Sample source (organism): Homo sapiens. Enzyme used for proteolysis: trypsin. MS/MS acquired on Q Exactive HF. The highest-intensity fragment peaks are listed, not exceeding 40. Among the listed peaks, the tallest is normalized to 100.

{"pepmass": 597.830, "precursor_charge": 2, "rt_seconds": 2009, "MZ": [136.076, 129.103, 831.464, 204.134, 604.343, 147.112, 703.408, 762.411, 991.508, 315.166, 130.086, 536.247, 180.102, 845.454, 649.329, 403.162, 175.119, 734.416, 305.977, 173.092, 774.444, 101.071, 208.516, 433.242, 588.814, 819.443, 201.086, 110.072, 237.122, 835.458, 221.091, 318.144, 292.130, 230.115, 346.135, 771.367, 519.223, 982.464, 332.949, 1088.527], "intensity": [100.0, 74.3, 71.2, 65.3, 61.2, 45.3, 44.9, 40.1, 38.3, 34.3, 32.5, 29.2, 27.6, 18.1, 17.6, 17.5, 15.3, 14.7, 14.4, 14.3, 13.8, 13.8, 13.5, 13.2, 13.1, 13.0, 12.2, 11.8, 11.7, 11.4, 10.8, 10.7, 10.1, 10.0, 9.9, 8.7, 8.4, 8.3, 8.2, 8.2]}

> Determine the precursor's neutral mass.
With 1.00728 as the proton mass, (m/z − 1.00728) × 2 = 1193.645 Da.

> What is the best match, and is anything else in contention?
TYRDILTQGK
Probability: 0.99

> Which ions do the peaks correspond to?
immonium Q at 101.07, y1-H2O at 129.10, y1-NH3 at 130.09, immonium Y at 136.08, y1 at 147.11, y2 at 204.13, internal TQ at 230.12, a2 at 237.12, y3-NH3 at 315.17, y4 at 433.24, b4-NH3 at 519.22, b4 at 536.25, precursor-H2O^2+ at 588.81, b5 at 649.33, a6 at 734.42, b6 at 762.41, y7 at 774.44, b7-H2O at 845.45, b8 at 991.51

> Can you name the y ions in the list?
y1, y2, y4 and y7.

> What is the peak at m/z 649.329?
The peak at m/z 649.329 is the ion b5, which here means the first 5 residues (TYRDI), charge 1+.

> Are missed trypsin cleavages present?
1: after R3.